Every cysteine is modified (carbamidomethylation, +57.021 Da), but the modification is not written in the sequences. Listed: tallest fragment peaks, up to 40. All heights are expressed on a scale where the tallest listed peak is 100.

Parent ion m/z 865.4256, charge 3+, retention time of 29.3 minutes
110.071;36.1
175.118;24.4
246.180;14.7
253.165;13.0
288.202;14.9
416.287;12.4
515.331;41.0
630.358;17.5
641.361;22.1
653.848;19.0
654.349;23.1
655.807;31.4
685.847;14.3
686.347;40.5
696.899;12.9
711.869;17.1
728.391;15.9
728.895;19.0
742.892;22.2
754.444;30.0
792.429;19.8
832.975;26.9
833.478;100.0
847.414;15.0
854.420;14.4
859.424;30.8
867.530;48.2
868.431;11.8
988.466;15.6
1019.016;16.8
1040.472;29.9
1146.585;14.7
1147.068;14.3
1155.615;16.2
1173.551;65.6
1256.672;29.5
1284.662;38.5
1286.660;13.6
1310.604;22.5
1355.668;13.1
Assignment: LREIELLCQEHGQENDDLVQR
Confidence in the match: 99%
Other contenders: none
Mods: only the fixed ones; Molecular formula: C107H176N34O39S; Error: -0.2 ppm; Backbone bonds with an ion: 11 of 20; Source protein: Microtubule-associated protein RP/EB family member 2 (MAPRE2, Q15555); Protein's organism: Homo sapiens; Order not shown by the fragments: L1-E5, C8-Q9, G12-Q13, N15-D16, L18-Q20
What each peak is:
* 110.071 = imm. H
* 175.118 = y1+
* 253.165 = b2-NH3+
* 515.331 = y4+
* 630.358 = y5+
* 641.361 = b5+
* 655.807 = y11++
* 754.444 = b6+
* 859.424 = y7+
* 867.530 = b7+
* 868.431 = b14++
* 988.466 = y8+
* 1040.472 = b17++
* 1155.615 = b9+
* 1173.551 = y10+
* 1256.672 = a10+
* 1284.662 = b10+
* 1310.604 = y11+

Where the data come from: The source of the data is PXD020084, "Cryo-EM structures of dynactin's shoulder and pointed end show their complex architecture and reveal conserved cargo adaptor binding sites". The sample under study is from Homo sapiens. Structural study of the dynactin complex combining cryo-EM with crosslinking mass spectrometry to build models of the shoulder and pointed end. Purified dynactin was crosslinked with BS3, digested, and crosslinked peptides were enriched by strong cation exchange and size exclusion chromatography fractionation before LC-MS/MS; crosslinks support subunit assignment. Sample details: run type: fraction series; material: purified dynactin complex from brain; treatment: BS3 crosslinking; dose: 1.5 mM BS3; time: 2 hours crosslinking at 4 °C; extract: peptide size exclusion crosslink enrichment; fraction: SEC fraction 10. Peptides were generated by digestion with trypsin. Acquisition was done on Orbitrap Fusion Lumos.